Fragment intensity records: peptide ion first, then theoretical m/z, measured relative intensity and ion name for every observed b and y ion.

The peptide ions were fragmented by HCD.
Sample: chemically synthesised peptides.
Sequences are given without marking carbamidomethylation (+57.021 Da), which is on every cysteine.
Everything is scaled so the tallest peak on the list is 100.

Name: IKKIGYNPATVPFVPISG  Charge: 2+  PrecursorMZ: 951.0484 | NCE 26
163.0713|2%(y(2))  242.1863|2%(b(2))  276.1554|2%(y(3))  373.2082|100%(y(4))  472.2766|6%(y(5))  593.3531|3%(b(11)^2)
641.8795|2%(b(12)^2)  703.4501|3%(b(6))  715.4138|9%(b(13)^2)  716.3978|21%(y(7))  764.9479|36%(b(14)^2)  813.4743|11%(b(15)^2)
815.4662|2%(y(8))  817.4930|8%(b(7))  870.0164|12%(b(16)^2)  913.5323|5%(b(17)^2)  985.5829|3%(b(9))  1084.6038|3%(y(11))
1086.6306|4%(b(10))  1185.6990|47%(b(11))  1429.8202|6%(b(13))  1528.8887|67%(b(14))

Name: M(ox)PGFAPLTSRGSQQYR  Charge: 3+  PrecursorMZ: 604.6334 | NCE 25
175.1190|2%(y(1))  245.0954|20%(b(2))  302.1169|5%(b(3))  449.1853|6%(b(4))  491.2467|1%(y(8)^2)  520.2224|5%(b(5))
541.7705|3%(y(9)^2)  598.3126|5%(y(10)^2)  646.8389|100%(y(11)^2)  682.3575|42%(y(12)^2)  738.3529|1%(y(6))  755.8917|22%(y(13)^2)
784.4024|58%(y(14)^2)  832.9288|32%(y(15)^2)

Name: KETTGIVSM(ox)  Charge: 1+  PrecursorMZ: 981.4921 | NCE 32
166.0532|13%(y(1))  253.0853|27%(y(2))  258.1448|15%(b(2))  352.1537|15%(y(3))  359.1925|16%(b(3))  460.2402|11%(b(4))
517.2617|20%(b(5))  630.3457|100%(b(6))  724.3546|10%(y(7))  729.4141|81%(b(7))  816.4462|29%(b(8))

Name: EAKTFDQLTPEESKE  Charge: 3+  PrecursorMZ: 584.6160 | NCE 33
148.0604|8%(y(1))  201.0870|2%(b(2))  276.1554|11%(y(2))  329.1819|2%(b(3))  359.6663|66%(y(6)^2)  363.1874|18%(y(3))
410.1902|10%(y(7)^2)  410.6954|7%(b(7)^2)  430.2296|4%(b(4))  492.2300|19%(y(4))  517.7613|4%(b(9)^2)  577.2980|3%(b(5))
621.2726|13%(y(5))  692.3250|9%(b(6))  718.3254|100%(y(6))  819.3730|21%(y(7))  820.3835|28%(b(7))  932.4571|3%(y(8))
933.4677|7%(b(8))  1034.5153|2%(b(9))

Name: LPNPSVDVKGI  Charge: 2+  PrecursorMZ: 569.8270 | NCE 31
132.1019|2%(y(1))  189.1234|16%(y(2))  211.1441|34%(b(2))  317.2183|36%(y(3))  325.1870|39%(b(3))  407.7371|31%(y(8)^2)
416.2867|30%(y(4))  464.7585|16%(y(9)^2)  475.7689|5%(b(9)^2)  504.2797|14%(b(10)^2)  513.2849|100%(y(10)^2)  531.3137|14%(y(5))
608.3402|8%(b(6))  630.3821|11%(y(6))  717.4141|14%(y(7))  723.3672|37%(b(7))  814.4669|86%(y(8))  822.4356|22%(b(8))
928.5098|28%(y(9))  1025.5626|14%(y(10))

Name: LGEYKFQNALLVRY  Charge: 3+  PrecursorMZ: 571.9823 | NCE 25
171.1128|37%(b(2))  182.0812|3%(y(1))  275.6710|6%(y(4)^2)  300.1554|18%(b(3))  332.2130|9%(y(5)^2)  338.1823|10%(y(2))
367.7316|2%(y(6)^2)  424.7531|1%(y(7)^2)  433.7240|6%(b(7)^2)  437.2507|46%(y(3))  463.2187|8%(b(4))  490.7455|28%(b(8)^2)
526.2640|54%(b(9)^2)  550.3348|98%(y(4))  582.8060|13%(b(10)^2)  591.3137|2%(b(5))  626.3641|12%(y(10)^2)  639.3481|3%(b(11)^2)
663.4188|61%(y(5))  707.8957|32%(y(11)^2)  734.4559|11%(y(6))  738.3821|2%(b(6))  766.9328|1%(b(13)^2)  772.4170|37%(y(12)^2)
800.9277|100%(y(13)^2)  848.4988|8%(y(7))  866.4407|5%(b(7))  976.5574|2%(y(8))  980.4836|3%(b(8))  1051.5208|11%(b(9))
1123.6259|3%(y(9))  1164.6047|3%(b(10))

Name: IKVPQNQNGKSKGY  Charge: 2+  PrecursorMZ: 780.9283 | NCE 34
242.1863|52%(b(2))  341.2547|62%(b(3))  367.1976|10%(y(3))  454.2296|10%(y(4))  610.8046|67%(y(11)^2)  660.3387|24%(y(12)^2)
661.8806|5%(b(12)^2)  724.3862|5%(y(13)^2)  753.3890|10%(y(7))  995.4905|14%(y(9))  1220.6018|100%(y(11))  1319.6703|14%(y(12))

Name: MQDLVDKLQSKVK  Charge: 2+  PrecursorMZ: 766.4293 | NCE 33
147.1128|51%(y(1))  246.1812|20%(y(2))  260.1064|49%(b(2))  375.1333|100%(b(3))  461.3082|15%(y(4))  488.2173|25%(b(4))
579.3663|8%(y(10)^2)  587.2858|6%(b(5))  589.3668|16%(y(5))  636.8797|12%(y(11)^2)  693.3765|15%(b(12)^2)  700.9090|19%(y(12)^2)
702.3127|8%(b(6))  702.4509|15%(y(6))  830.5458|25%(y(7))  943.4918|7%(b(8))  945.5728|49%(y(8))  1044.6411|28%(y(9))
1071.5503|7%(b(9))  1157.7252|15%(y(10))  1272.7522|37%(y(11))

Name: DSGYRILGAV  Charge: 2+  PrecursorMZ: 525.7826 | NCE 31
118.0863|95%(y(1))  189.1234|41%(y(2))  203.0663|25%(b(2))  246.1448|18%(y(3))  260.0877|4%(b(3))  346.6718|4%(b(6)^2)
359.2289|6%(y(4))  403.2138|2%(b(7)^2)  431.7245|8%(b(8)^2)  467.2431|4%(b(9)^2)  468.2691|2%(y(9)^2)  579.2521|21%(b(5))
628.4141|20%(y(6))  692.3362|21%(b(6))  791.4774|14%(y(7))  805.4203|58%(b(7))  848.4988|65%(y(8))  862.4418|75%(b(8))
933.4789|100%(b(9))

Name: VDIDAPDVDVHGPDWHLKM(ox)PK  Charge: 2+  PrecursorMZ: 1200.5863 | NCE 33
147.1128|12%(y(1))  215.1026|58%(b(2))  244.1656|96%(y(2))  328.1867|15%(b(3))  391.2010|100%(y(3))  443.2137|77%(b(4))
514.2507|62%(b(5))  519.2960|46%(y(4))  632.3800|23%(y(5))  681.3428|19%(y(11)^2)  730.8770|23%(y(12)^2)  769.4389|12%(y(6))
825.3989|15%(b(8))  837.9247|46%(y(14)^2)  940.4258|42%(b(9))  941.4420|42%(b(17)^2)  943.9645|100%(y(16)^2)  955.5182|73%(y(7))
979.4831|88%(y(17)^2)  1039.4943|15%(b(10))  1093.5386|42%(y(19)^2)  1167.5979|23%(y(9))  1176.5531|65%(b(11))  1224.6194|96%(y(10))
1233.5746|23%(b(12))  1361.6783|42%(y(11))  1445.6543|42%(b(14))

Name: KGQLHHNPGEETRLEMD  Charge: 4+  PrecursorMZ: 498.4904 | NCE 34
134.0448|100%(y(1))  186.1237|2%(b(2))  265.0853|13%(y(2))  314.1823|2%(b(3))  323.8386|3%(b(9)^3)  351.1957|17%(b(6)^2)
366.8528|3%(b(10)^3)  408.2172|93%(b(7)^2)  427.2664|3%(b(4))  485.2543|13%(b(9)^2)  495.5833|12%(b(13)^3)  533.2780|6%(b(14)^3)
549.7756|12%(b(10)^2)  564.3253|22%(b(5))  576.2922|69%(b(15)^3)  614.2969|7%(b(11)^2)  619.9724|4%(b(16)^3)  621.6199|2%(y(16)^3)
663.3130|2%(y(5))  701.3842|9%(b(6))  742.8713|2%(b(13)^2)  764.3607|5%(y(6))  799.4133|2%(b(14)^2)  815.4271|14%(b(7))
863.9346|16%(b(15)^2)  893.4033|2%(y(7))

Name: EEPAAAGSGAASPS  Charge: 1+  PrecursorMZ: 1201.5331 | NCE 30
203.1026|76%(y(2))  259.0925|23%(b(2))  290.1347|40%(y(3))  356.1452|19%(b(3))  361.1718|15%(y(4))  427.1823|18%(b(4))
489.2303|8%(y(6))  498.2195|66%(b(5))  569.2566|99%(b(6))  626.2780|48%(b(7))  633.2839|26%(y(8))  704.3210|22%(y(9))
713.3101|59%(b(8))  770.3315|41%(b(9))  775.3581|12%(y(10))  841.3687|100%(b(10))  912.4058|97%(b(11))  943.4479|86%(y(12))
999.4378|89%(b(12))